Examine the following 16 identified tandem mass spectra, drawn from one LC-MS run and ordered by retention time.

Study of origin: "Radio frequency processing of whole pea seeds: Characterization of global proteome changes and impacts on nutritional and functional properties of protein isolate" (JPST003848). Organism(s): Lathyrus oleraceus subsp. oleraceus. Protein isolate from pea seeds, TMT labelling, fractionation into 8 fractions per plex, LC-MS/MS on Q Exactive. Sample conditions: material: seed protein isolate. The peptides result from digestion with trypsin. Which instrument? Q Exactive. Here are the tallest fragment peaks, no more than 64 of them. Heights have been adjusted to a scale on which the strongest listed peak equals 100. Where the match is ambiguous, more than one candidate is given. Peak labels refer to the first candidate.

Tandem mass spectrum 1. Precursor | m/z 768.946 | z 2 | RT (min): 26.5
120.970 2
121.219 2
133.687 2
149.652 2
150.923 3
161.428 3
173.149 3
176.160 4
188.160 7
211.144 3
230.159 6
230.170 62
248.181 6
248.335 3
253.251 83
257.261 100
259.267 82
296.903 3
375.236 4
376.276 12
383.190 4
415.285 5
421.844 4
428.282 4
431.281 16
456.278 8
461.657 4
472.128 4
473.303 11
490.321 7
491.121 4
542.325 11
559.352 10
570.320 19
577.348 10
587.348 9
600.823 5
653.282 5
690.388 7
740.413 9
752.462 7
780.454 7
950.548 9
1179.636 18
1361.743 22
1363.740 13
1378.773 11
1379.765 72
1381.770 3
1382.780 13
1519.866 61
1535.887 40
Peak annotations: tag ion at 230.170; y1+ at 376.276; b2-NH3+ at 456.278; b2+ at 473.303; y2+ at 490.321; a3+ at 559.352; b3-NH3+ at 570.320; y3+ at 577.348; b3+ at 587.348; y4+ at 740.413; b5-NH3+ at 780.454; y6+ at 950.548
Suggested sequence: (+229.16)-SRNPIYSNK(+229.16) [strong]
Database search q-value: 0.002

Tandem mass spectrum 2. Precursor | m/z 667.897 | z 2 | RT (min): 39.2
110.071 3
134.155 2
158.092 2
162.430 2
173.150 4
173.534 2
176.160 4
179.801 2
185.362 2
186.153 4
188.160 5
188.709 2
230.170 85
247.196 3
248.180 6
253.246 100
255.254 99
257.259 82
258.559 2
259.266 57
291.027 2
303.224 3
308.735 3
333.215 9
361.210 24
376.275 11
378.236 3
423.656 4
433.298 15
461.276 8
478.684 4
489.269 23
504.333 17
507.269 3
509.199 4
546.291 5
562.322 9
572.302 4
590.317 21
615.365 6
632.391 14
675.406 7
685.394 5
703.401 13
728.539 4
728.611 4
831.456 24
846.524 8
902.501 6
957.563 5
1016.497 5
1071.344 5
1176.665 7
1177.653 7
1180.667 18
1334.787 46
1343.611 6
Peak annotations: tag ion at 230.170; a1+ at 333.215; b1+ at 361.210; y1+ at 376.275; y2+ at 433.298; a2+ at 461.276; b2+ at 489.269; y3+ at 504.333; a3+ at 562.322; b3-H2O+ at 572.302; b3+ at 590.317; y4-NH3+ at 615.365; y4+ at 632.391; a4+ at 675.406; b4-H2O+ at 685.394; b4+ at 703.401; b5+ at 831.456; y6+ at 846.524; b6+ at 902.501; y7-NH3+ at 957.563; precursor+ at 1334.787
Suggested sequence: (+229.16)-MQTLQAGK(+229.16) [very strong]
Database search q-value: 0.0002; Protein: Prefoldin subunit 6 (KIW84_022649, A0A9D4YFF0)

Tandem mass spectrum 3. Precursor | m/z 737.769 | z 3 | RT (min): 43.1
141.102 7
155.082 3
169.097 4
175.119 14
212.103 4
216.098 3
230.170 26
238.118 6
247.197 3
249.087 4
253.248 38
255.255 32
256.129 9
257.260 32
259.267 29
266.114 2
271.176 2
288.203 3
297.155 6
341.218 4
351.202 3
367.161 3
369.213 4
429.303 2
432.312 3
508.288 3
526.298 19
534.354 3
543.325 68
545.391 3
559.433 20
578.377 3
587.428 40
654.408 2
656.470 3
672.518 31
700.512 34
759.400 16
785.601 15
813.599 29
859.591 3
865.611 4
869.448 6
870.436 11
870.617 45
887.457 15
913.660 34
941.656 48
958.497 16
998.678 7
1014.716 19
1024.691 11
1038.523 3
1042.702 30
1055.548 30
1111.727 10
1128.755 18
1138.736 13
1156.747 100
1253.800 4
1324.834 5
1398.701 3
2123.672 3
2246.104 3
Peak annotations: int(PA-CO) at 141.102; int(PG) at 155.082; int(PA) at 169.097; y1+ at 175.119; int(NP) at 212.103; int(TN) at 216.098; tag ion at 230.170; int(PGT-H2O) at 238.118; int(PGT) at 256.129; y2-NH3+ at 271.176; y2+ at 288.203; int(PAQ) at 297.155; int(PGTI) at 369.213; y5-NH3+ at 526.298; y5+ at 543.325; a1+ at 559.433; b1+ at 587.428; b9-NH3++ at 654.408; a2+ at 672.518; b2+ at 700.512; y7+ at 759.400; a3+ at 785.601; b3+ at 813.599; y8-H2O+ at 869.448; y8-NH3+ at 870.436; b4+ at 870.617; y8+ at 887.457; a5+ at 913.660; b5+ at 941.656; y9+ at 958.497; b6-H2O+ at 1024.691; y10-NH3+ at 1038.523; b6+ at 1042.702; y10+ at 1055.548; a7+ at 1128.755; b7-H2O+ at 1138.736; b7+ at 1156.747; b8+ at 1253.800; b9+ at 1324.834; y14+ at 1398.701
Suggested sequence: (+229.16)-K(+229.16)IIGATNPAQSEPGTIR [very strong]
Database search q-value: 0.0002

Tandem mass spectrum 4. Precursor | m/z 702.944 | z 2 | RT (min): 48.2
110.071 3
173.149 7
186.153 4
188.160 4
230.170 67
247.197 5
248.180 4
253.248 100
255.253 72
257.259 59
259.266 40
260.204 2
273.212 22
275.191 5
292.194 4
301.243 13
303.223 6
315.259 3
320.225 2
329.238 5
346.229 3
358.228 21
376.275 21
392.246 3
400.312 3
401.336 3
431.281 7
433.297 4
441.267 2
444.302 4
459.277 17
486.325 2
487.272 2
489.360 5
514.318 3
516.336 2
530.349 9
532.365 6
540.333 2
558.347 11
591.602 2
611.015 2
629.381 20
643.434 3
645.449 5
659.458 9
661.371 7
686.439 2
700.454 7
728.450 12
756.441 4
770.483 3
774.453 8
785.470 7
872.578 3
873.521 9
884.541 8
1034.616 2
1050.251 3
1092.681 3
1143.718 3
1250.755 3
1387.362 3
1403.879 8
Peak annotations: tag ion at 230.170; a1+ at 301.243; b1+ at 329.238; y1+ at 376.275; y2+ at 433.297; y3+ at 532.365; b5+ at 661.371; b6-H2O+ at 756.441; b6+ at 774.453; b7+ at 873.521
Suggested sequence: (+229.16)-VGSSTLVVGK(+229.16) [strong]
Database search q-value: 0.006; Protein: Protein EXORDIUM-like 2 (KIW84_072514, A0A9D4ZV85)

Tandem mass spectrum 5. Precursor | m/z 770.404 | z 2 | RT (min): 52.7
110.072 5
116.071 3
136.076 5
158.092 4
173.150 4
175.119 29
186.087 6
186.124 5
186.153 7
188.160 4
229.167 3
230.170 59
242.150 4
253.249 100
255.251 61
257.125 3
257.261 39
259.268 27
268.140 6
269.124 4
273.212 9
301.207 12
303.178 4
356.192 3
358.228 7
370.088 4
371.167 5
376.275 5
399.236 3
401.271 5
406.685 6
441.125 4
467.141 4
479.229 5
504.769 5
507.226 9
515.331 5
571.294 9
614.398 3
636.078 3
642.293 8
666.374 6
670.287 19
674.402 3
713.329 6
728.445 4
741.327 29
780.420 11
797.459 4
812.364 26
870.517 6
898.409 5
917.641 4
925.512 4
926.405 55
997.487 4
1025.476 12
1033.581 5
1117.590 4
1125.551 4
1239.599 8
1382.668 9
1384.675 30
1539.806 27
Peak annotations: Y immonium at 136.076; y1-NH3+ at 158.092; y1+ at 175.119; tag ion at 230.170; int(AAN) at 257.125; a1+ at 273.212; b1+ at 301.207; y2+ at 303.178; int(AANV) at 356.192; b2+ at 358.228; int(GC[+45.9877]Y) at 370.088; y3-NH3+ at 399.236; int(GC[+45.9877]YA) at 441.125; a3+ at 479.229; b3+ at 507.226; y4+ at 515.331; y5+ at 614.398; a4+ at 642.293; b4+ at 670.287; a5+ at 713.329; y6+ at 728.445; b5+ at 741.327; b6+ at 812.364; y8+ at 870.517; a7+ at 898.409; b7+ at 926.405; a8+ at 997.487; b8+ at 1025.476; y9+ at 1033.581; y11+ at 1239.599; precursor+ at 1539.806
Suggested sequence: [+229.1629]-AGC[+45.9877]YAANVVIQR [strong]
Protein: Adenosine kinase (KIW84_061963, A0A9D5A7P3)

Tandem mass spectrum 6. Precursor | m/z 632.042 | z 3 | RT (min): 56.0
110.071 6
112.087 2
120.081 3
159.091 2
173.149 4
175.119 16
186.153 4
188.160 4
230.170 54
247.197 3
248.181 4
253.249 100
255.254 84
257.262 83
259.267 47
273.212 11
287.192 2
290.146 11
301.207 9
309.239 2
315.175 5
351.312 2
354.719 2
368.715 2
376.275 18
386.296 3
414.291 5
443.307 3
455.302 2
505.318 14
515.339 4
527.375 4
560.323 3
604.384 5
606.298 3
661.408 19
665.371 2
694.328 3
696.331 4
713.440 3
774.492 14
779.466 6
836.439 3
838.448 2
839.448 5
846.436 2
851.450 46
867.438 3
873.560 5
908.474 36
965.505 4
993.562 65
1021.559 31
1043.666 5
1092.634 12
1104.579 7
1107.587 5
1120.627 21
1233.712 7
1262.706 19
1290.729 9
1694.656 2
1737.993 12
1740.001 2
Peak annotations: tag ion at 230.170; b2++ at 368.715; y1+ at 376.275; y2+ at 505.318; y3+ at 604.384; y4+ at 661.408; y5+ at 774.492; b3+ at 851.450; y6+ at 873.560; b4+ at 908.474; a5+ at 993.562; b5+ at 1021.559; y8+ at 1043.666; a6+ at 1092.634; b6+ at 1120.627; b7+ at 1233.712; b8+ at 1290.729
Suggested sequence: [+229.1629]-C[+45.9877]K[+229.1629]DGIVLGVEK[+229.1629] [strong]
Protein: Proteasome subunit alpha type (KIW84_012258, A0A9D5BHA0)

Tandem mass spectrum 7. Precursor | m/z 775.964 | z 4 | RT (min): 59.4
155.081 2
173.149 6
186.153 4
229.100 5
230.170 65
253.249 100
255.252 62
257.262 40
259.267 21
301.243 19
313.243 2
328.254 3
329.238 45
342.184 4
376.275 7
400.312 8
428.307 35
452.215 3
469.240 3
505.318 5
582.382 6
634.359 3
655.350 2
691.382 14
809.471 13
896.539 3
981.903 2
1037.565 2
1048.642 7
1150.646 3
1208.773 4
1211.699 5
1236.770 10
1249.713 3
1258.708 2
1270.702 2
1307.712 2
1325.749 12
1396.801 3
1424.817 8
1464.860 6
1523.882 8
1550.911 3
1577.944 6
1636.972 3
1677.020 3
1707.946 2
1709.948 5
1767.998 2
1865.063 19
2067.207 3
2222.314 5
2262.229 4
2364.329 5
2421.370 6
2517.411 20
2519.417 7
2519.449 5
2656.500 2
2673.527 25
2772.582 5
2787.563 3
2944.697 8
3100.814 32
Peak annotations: tag ion at 230.170; a1+ at 301.243; b1+ at 329.238; int(PMI) at 342.184; y1+ at 376.275; a2+ at 400.312; b2+ at 428.307; int(PGPAE) at 452.215; y2+ at 505.318; b4+ at 582.382; y3+ at 634.359; y4+ at 691.382; int(PGPAEK(+229.16)) at 809.471; y5+ at 1048.642; a8+ at 1208.773; y6+ at 1211.699; b8+ at 1236.770; y7+ at 1325.749; y8+ at 1424.817; b10+ at 1464.860; y9+ at 1523.882; precursor++ at 1550.911; b11+ at 1577.944; y10+ at 1636.972; b12+ at 1677.020; y11+ at 1767.998; y12+ at 1865.063; y13+ at 2222.314; y16+ at 2519.449; y18-NH3+ at 2656.500; y18+ at 2673.527; y19+ at 2772.582; precursor+ at 3100.814
Suggested sequence: (+229.16)-VVPGPAEK(+229.16)PMIVVNYK(+229.16)GEEK(+229.16) [very strong]
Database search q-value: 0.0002; Protein: Heat shock protein hsp70 (hsp70, Q40980)

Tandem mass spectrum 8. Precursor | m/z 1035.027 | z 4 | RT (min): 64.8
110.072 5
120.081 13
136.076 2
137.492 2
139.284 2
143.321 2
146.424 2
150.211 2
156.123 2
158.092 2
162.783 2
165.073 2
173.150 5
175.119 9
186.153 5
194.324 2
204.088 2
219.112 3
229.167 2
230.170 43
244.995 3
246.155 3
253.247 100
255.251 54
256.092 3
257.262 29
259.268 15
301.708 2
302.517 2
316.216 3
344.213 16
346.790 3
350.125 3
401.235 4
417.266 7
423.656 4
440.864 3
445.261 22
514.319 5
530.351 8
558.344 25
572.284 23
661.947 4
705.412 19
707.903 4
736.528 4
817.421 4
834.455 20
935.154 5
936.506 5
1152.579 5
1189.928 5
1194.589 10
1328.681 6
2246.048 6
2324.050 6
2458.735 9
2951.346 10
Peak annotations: H immonium at 110.072; F immonium at 120.081; Y immonium at 136.076; y1-NH3+ at 158.092; y1+ at 175.119; tag ion at 230.170; y2+ at 246.155; a1+ at 316.216; b1+ at 344.213; a2+ at 417.266; b2+ at 445.261; a3+ at 530.351; b3+ at 558.344; y4+ at 572.284; b4+ at 705.412; b5-NH3+ at 817.421; b5+ at 834.455; b9+ at 1194.589
Suggested sequence: (+229.16)-NTIFESGTDAAFASHK(+229.16)TNEVYFFK(+229.16)GDYYAR [strong]
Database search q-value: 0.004

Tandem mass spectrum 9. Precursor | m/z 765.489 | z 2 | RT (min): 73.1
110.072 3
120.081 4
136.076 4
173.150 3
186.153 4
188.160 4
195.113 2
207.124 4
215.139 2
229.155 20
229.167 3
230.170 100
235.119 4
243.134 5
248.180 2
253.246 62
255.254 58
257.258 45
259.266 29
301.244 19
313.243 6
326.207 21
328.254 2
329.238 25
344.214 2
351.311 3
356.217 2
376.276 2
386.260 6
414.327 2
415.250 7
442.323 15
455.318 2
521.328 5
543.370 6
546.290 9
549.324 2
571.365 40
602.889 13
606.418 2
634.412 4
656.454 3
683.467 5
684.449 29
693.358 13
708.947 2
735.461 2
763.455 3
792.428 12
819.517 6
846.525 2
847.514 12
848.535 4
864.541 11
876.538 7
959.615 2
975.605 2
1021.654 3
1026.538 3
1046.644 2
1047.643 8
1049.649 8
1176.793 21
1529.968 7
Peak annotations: Y immonium at 136.076; y2+ at 229.155; tag ion at 230.170; a1+ at 301.244; y3+ at 326.207; b1+ at 329.238; int(LEL) at 356.217; a2+ at 414.327; y5-NH3++ at 415.250; b2+ at 442.323; a3+ at 543.370; b3+ at 571.365; b6++ at 602.889; int(LYK(+229.16)) at 634.412; a4+ at 656.454; y4+ at 683.467; b4+ at 684.449; int(ELYK(+229.16)) at 763.455; a5+ at 819.517; y5+ at 846.525; b5+ at 847.514; y6+ at 959.615; precursor+ at 1529.968
Suggested sequence: (+229.16)-VLELYK(+229.16)PPI [very strong]
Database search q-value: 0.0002; Protein: glutathione transferase (KIW84_020470, A0A9D4Y5S3)

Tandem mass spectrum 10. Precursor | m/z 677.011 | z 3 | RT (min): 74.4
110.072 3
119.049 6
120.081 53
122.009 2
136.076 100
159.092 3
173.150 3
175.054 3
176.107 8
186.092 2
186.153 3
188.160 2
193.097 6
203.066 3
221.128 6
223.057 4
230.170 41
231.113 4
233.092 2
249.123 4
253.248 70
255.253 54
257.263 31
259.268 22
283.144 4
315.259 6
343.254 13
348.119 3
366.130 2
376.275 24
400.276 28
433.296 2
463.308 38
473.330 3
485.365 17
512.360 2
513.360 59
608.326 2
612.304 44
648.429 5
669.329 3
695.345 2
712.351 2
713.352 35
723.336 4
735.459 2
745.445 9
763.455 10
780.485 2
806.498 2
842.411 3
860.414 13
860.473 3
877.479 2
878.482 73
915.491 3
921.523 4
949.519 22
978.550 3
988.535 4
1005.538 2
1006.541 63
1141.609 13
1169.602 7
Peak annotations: F immonium at 120.081; Y immonium at 136.076; int(SD) at 203.066; int(FT-CO) at 221.128; tag ion at 230.170; int(FT-H2O) at 231.113; int(FT) at 249.123; a1+ at 315.259; b1+ at 343.254; int(YSD-H2O) at 348.119; int(YSD) at 366.130; y1+ at 376.275; b2+ at 400.276; y2+ at 463.308; a3+ at 485.365; b3+ at 513.360; y3+ at 612.304; y4-H2O+ at 695.345; y4+ at 713.352; a5+ at 735.459; b5-H2O+ at 745.445; b5+ at 763.455; y5-H2O+ at 842.411; y5+ at 860.414; b6-H2O+ at 860.473; b6+ at 878.482; a7+ at 921.523; b7+ at 949.519; a8+ at 978.550; b8-H2O+ at 988.535; b8+ at 1006.541; a9+ at 1141.609; b9+ at 1169.602
Suggested sequence: [+229.1629]-LGIYSDAGYFTC[+45.9877]SK[+229.1629] [strong]

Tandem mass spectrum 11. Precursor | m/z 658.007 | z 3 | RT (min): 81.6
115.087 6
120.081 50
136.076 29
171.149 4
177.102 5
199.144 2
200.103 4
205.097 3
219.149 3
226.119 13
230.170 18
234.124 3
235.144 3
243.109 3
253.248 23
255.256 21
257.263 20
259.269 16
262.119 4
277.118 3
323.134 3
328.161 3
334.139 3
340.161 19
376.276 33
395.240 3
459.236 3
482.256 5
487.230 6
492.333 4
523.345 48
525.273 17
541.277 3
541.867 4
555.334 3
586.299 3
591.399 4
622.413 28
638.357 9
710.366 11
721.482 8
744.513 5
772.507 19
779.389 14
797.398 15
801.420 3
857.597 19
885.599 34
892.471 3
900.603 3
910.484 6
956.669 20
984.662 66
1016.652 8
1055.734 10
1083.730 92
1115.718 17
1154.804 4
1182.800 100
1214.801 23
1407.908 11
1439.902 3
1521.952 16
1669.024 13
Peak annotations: F immonium at 120.081; Y immonium at 136.076; tag ion at 230.170; y1+ at 376.276; b2+ at 482.256; y2+ at 525.273; b8++ at 586.299; y3+ at 638.357; b4+ at 710.366; b5-H2O+ at 779.389; b5+ at 797.398; y4+ at 801.420; b6-H2O+ at 892.471; b6+ at 910.484
Suggested sequence: [+229.1629]-HDIDSLFNYLC[+45.9877]K[+229.1629] [strong]
Protein: Saposin B-type domain-containing protein (KIW84_011263, A0A9D4YM86)

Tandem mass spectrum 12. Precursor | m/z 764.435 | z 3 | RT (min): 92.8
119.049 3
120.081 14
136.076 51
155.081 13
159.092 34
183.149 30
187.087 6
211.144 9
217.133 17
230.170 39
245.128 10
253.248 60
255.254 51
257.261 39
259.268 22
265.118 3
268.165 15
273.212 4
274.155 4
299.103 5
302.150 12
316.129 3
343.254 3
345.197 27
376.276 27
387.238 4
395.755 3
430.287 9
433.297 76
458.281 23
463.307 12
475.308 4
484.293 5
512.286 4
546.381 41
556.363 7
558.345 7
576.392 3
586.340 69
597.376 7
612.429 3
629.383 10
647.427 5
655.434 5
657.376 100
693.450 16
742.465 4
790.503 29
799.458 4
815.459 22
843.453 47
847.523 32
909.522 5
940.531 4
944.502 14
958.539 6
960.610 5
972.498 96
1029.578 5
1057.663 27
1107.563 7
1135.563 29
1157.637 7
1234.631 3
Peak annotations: F immonium at 120.081; Y immonium at 136.076; int(GP) at 155.081; W immonium at 159.092; int(PL-CO) at 183.149; int(PL) at 211.144; int(PF-CO) at 217.133; tag ion at 230.170; int(PF) at 245.128; int(PLG) at 268.165; int(GPF) at 302.150; int(WE) at 316.129; b1+ at 345.197; y1+ at 376.276; y5-NH3++ at 387.238; y5++ at 395.755; a2+ at 430.287; y2+ at 433.297; b2+ at 458.281; int(PLGPF) at 512.286; y3+ at 546.381; a3+ at 558.345; b3+ at 586.340; a4+ at 629.383; b4+ at 657.376; y4+ at 693.450; y5+ at 790.503; a5+ at 815.459; b5+ at 843.453; y6+ at 847.523; a6+ at 944.502; y7+ at 960.610; b6+ at 972.498; y8+ at 1057.663; a7+ at 1107.563; b7+ at 1135.563; b8+ at 1234.631
Suggested sequence: (+229.16)-DIQAWEYVPLGPFLGK(+229.16) [very strong]
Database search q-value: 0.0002; Protein: Fumarylacetoacetase (KIW84_014811, A0A9D5BNZ5)

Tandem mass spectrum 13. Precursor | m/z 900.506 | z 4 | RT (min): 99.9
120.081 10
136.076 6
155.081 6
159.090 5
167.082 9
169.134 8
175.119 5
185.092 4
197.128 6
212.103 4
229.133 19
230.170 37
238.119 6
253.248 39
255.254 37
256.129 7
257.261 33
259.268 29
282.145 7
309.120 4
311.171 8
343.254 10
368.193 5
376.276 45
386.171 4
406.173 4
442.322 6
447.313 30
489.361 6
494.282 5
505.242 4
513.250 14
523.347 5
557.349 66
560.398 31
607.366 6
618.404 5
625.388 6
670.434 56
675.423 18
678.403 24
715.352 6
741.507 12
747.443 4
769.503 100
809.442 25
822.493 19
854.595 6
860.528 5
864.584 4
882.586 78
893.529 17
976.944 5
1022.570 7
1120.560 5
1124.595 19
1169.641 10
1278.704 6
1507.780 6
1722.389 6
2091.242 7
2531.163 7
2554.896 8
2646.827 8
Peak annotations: F immonium at 120.081; Y immonium at 136.076; tag ion at 230.170; y1+ at 376.276; y2+ at 489.361; b2+ at 494.282; b3+ at 607.366; y3+ at 618.404; b4+ at 678.403; y4+ at 747.443; b5+ at 809.442; y5+ at 860.528; b8+ at 1124.595
Suggested sequence: (+229.16)-YTIAMLSDPSAALSVVFDK(+229.16)DGVLEEIK(+229.16) [strong]
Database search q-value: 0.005; Protein: Oxidoreductase glyr1 (KIW84_045388, A0A9D5AX55)

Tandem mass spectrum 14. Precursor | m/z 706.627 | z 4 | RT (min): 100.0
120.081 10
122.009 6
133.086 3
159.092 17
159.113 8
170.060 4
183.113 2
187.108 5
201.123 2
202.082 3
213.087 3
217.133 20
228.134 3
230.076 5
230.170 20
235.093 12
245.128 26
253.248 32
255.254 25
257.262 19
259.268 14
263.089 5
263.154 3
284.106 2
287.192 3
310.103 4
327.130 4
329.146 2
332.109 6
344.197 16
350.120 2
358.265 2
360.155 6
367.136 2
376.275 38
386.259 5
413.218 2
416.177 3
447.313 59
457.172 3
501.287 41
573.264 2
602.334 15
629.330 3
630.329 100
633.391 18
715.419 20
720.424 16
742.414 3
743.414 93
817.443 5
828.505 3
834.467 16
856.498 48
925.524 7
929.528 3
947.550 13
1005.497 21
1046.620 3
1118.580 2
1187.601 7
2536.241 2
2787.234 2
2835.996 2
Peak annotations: F immonium at 120.081; W immonium at 159.092; int(SV-CO) at 159.113; int(IS-H2O) at 183.113; int(SV) at 187.108; int(IS) at 201.123; int(NS) at 202.082; int(DP) at 213.087; int(PF-CO) at 217.133; int(LN) at 228.134; int(ND) at 230.076; tag ion at 230.170; int(IC[+45.9877]-CO) at 235.093; int(PF) at 245.128; int(IC[+45.9877]) at 263.089; b1+ at 287.192; int(NDP) at 327.130; int(VND) at 329.146; int(C[+45.9877]IS-H2O) at 332.109; int(PFV) at 344.197; int(C[+45.9877]IS) at 350.120; a2+ at 358.265; int(DPF) at 360.155; y1+ at 376.275; b2+ at 386.259; int(SVND) at 416.177; y2+ at 447.313; b3+ at 501.287; a4+ at 602.334; b4+ at 630.329; y3+ at 633.391; a5+ at 715.419; y4+ at 720.424; b5+ at 743.414; y5-NH3+ at 817.443; a6+ at 828.505; y5+ at 834.467; b6+ at 856.498; y6+ at 947.550; b7+ at 1005.497; y7+ at 1046.620; b8+ at 1118.580; b9-H2O+ at 1187.601
Suggested sequence: [+229.1629]-GVDEIIC[+45.9877]ISVNDPFVLNSWAK[+229.1629] [strong]

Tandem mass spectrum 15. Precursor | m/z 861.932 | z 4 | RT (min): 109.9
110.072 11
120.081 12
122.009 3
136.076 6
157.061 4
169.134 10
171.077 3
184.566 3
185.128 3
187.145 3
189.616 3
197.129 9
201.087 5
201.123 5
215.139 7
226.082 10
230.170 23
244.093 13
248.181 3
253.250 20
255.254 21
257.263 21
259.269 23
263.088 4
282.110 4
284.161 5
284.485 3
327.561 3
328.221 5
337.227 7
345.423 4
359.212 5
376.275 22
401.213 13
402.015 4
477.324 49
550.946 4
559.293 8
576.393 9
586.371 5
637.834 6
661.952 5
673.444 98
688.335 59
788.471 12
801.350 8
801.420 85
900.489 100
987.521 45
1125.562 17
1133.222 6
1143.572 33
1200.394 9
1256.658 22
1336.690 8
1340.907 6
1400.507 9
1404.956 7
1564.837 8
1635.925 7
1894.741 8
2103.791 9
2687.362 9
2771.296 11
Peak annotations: int(PV-CO) at 169.134; int(LA) at 185.128; int(TL-CO) at 187.145; int(PV) at 197.129; int(AE) at 201.087; int(SL) at 201.123; int(TL) at 215.139; tag ion at 230.170; int(QD) at 244.093; int(C[+45.9877]L) at 263.088; y4-H2O++ at 328.221; y4++ at 337.227; b1+ at 359.212; y1+ at 376.275; y2+ at 477.324; b3+ at 559.293; y3+ at 576.393; y4+ at 673.444; b4+ at 688.335; y5+ at 788.471; b5+ at 801.420; b6+ at 900.489; b7+ at 987.521; b9-H2O+ at 1143.572; b10-H2O+ at 1256.658; y10+ at 1336.690
Suggested sequence: [+229.1629]-EAEELVSSSLAC[+45.9877]LAESTLLTGC[+45.9877]QDPVTK[+229.1629] [strong]
Protein: Alpha-mannosidase (KIW84_033128, A0A9D4XW30)

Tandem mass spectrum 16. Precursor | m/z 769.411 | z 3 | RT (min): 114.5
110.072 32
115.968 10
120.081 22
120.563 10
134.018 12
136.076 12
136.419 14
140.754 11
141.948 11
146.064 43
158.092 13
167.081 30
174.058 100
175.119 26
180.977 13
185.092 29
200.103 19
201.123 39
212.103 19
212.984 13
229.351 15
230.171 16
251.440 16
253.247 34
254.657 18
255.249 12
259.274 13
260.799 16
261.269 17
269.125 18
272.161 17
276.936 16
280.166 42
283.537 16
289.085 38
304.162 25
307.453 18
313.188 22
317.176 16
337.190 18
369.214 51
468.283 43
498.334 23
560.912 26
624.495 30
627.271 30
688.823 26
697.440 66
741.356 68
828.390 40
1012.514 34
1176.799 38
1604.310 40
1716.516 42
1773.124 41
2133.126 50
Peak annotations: a1+ at 146.064; y1-NH3+ at 158.092; b1+ at 174.058; y1+ at 175.119; int(SLA) at 272.161; b2+ at 289.085; y2+ at 304.162; int(LQA) at 313.188; int(PSLA) at 369.214; int(PSLAV) at 468.283; y5-NH3+ at 627.271; y6+ at 741.356; y7+ at 828.390; y9+ at 1012.514
Suggested sequence: (+42.01)-MDLPSLAVILQAALSPNPEER [strong]
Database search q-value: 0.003; Protein: Secondary alcohol dehydrogenase (SADH2) (KIW84_035731, A0A9D5B2S5)